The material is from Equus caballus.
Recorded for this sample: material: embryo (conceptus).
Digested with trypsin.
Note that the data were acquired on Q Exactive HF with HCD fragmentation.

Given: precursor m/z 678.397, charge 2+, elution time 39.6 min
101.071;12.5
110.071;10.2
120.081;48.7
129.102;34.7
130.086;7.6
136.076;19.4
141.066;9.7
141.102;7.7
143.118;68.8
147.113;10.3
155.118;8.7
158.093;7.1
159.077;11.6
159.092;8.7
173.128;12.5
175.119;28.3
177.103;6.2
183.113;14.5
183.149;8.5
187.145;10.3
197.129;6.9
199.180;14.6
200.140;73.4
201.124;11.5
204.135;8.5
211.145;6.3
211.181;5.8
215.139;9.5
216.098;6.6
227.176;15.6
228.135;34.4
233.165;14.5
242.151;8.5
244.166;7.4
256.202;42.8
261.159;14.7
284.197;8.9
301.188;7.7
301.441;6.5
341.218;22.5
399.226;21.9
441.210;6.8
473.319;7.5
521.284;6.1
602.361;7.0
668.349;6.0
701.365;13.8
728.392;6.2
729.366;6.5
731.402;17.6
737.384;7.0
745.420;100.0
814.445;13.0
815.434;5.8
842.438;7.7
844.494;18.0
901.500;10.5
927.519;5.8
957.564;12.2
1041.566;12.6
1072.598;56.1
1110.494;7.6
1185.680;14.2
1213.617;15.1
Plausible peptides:
1. [Carbamidomethyl]-LIDLLEEGLKR (favoured)
Neutral mass: 1354.779 Da
Assignments:
143.118,a1
158.093,y1-NH3
175.119,y1
256.202,a2
284.197,b2
399.226,b3
473.319,y4
602.361,y5
731.402,y6
844.494,y7
957.564,y8
1072.598,y9
1185.680,y10